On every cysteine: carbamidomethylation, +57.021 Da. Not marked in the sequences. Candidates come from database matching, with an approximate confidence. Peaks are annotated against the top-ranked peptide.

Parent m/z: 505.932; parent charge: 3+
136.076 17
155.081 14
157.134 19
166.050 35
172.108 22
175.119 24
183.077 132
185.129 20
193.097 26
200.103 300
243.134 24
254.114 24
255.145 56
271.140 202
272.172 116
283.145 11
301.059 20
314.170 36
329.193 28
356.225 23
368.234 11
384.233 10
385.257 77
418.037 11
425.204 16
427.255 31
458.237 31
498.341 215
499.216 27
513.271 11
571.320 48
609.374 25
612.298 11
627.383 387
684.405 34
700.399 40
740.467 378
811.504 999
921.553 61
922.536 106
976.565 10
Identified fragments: 175.119 = y1 +R, 272.172 = y2 +P, 329.193 = y3 +G, 458.237 = y4 +E, 571.320 = y5 +L, 684.405 = y6 +I, 255.145 = y2-NH3, 193.097 = a2, 136.076 = Y immonium
Peptide: GYPSAQDIILEGPR
Reliability: 90%
Chemical formula: C67H106N18O22 | Calculated mass: 1514.7729 Da | Backbone bonds with an ion: 6 of 13 | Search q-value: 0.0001 | Species: Trichoplusia ni

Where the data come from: Species in the dataset: Spodoptera frugiperda and Trichoplusia ni. Recorded for this sample: strain: High Five; material: cells; extract: tryptic peptides, high pH reversed-phase prefractionated; method: MaxQuant Andromeda peak list, HCD FTMS. The proteins underwent trypsin digestion. These are deconvoluted peaks, so an ion of higher charge, the precursor included, can appear at its 1+ m/z.